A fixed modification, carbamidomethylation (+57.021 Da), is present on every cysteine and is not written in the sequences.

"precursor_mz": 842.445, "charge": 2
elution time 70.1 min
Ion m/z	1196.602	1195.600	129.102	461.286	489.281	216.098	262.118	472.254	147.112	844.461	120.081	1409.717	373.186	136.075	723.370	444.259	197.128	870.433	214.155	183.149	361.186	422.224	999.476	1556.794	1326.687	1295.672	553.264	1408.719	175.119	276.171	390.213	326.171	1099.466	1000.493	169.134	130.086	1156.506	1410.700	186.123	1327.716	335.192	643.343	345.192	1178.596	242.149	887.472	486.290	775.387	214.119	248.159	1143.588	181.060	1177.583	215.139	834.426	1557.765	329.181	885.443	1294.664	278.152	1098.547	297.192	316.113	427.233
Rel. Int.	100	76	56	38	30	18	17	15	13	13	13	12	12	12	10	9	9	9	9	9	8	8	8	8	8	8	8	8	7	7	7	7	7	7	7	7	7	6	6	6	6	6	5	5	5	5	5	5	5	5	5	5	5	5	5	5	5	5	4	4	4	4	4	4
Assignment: KFNVPVEFGLMSSTK
Estimated probability: 99%
PTMs: none
Cleavages seen: 12 of 14
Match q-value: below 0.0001
Protein: Apolipophorins (100120378, A0A7M7G5E8)
Species: Nasonia vitripennis
Residues the ladder does not order: K1-F2, G9-L10
Marked peaks: 120.081 imm(F), 129.102 y1-H2O, 130.086 y1-NH3, 147.112 y1, 248.159 y2, 276.171 b2, 326.171 int(PVE), 335.192 y3, 361.186 int(FNV), 373.186 b3-NH3, 390.213 b3, 422.224 y4, 461.286 a4, 472.254 b4-NH3, 489.281 b4, 553.264 y5, 643.343 int(PVEFGL), 723.370 y7, 870.433 y8, 999.476 y9, 1098.547 y10, 1177.583 y11-H2O, 1178.596 y11-H2O M+1, 1195.600 y11, 1196.602 y11 M+1, 1294.664 y12, 1408.719 y13, 1409.717 y13 M+1

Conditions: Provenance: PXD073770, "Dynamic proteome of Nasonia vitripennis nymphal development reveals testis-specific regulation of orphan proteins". Origin (species): Nasonia vitripennis. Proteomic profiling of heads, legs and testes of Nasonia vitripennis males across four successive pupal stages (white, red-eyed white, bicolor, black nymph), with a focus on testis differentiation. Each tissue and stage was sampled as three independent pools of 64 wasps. enzyme=trypsin. The spectra were recorded on Q Exactive HF.